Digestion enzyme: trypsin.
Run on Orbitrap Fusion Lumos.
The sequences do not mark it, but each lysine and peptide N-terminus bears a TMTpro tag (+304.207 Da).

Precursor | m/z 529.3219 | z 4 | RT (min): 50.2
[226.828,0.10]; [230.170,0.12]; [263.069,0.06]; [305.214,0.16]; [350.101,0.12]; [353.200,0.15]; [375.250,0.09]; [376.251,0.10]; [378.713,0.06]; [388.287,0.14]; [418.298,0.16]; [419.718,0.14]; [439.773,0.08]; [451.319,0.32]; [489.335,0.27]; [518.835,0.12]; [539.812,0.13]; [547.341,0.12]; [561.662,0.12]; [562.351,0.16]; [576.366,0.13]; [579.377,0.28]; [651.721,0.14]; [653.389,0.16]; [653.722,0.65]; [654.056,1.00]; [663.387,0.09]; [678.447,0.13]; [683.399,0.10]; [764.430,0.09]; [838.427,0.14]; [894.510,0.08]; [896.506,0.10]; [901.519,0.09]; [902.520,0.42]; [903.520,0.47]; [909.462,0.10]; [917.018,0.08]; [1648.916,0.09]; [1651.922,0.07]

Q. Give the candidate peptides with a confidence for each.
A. IKADAEEAARK (confident, 98%)

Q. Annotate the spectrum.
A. 451.319 y1, 375.250 y4 2+, 439.773 y5 2+, 539.812 y7 2+, 418.298 b1, 518.835 b4 2+, 683.399 b7 2+, 305.214 cleaved tag

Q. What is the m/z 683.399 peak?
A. The peak at m/z 683.399 belongs to b7 2+, i.e. the first 7 residues (IKADAEE), charge 2+.

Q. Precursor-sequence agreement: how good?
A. Calculated m/z: 529.3242; error: -4.3 ppm.